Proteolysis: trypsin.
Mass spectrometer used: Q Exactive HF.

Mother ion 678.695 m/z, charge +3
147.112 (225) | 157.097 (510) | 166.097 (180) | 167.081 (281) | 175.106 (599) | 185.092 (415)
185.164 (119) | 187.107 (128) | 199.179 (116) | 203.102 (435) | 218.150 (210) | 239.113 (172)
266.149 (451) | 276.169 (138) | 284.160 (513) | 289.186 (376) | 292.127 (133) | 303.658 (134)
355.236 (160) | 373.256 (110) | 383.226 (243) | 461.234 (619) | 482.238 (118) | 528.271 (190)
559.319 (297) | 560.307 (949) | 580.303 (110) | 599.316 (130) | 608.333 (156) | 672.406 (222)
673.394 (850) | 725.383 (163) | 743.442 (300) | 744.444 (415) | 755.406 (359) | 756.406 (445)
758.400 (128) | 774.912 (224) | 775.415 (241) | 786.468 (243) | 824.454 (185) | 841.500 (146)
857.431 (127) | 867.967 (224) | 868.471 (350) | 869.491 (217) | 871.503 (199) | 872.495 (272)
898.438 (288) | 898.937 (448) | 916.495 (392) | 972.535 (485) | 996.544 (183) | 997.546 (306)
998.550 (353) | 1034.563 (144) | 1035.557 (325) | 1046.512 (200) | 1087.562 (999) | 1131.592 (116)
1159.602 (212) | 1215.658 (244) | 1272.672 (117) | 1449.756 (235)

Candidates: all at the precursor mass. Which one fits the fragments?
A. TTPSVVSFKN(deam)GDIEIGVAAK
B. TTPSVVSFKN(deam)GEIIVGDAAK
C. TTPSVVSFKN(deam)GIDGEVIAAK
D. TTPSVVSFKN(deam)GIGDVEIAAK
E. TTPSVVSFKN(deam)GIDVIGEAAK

B, which is TTPSVVSFKN(deam)GEIIVGDAAK. Series b and y, matched ions: 14 for A, 18 for B, 14 for C, 14 for D and 14 for E.

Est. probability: 99%
Peaks accounted for:
ion	m/z
y1	147.112
y2	218.150
y3	289.186
y5	461.234
y6	560.307
y7	673.394
y8	786.468
y10	972.535
y11	1087.562
y12	1215.658
y12++	608.333
y14	1449.756
y14++	725.383
y15++	774.912
y16++	824.454
y17++	867.967
y18++	916.495
b2	203.102
b2-H2O	185.092
a2	175.106
int(VG)	157.097
int(SV)	187.107
int(PSV-H2O)	266.149
int(FK)	276.169
int(PSV)	284.160
int(PSVV)	383.226
y15++ M+1	775.415
y17++ M+1	868.471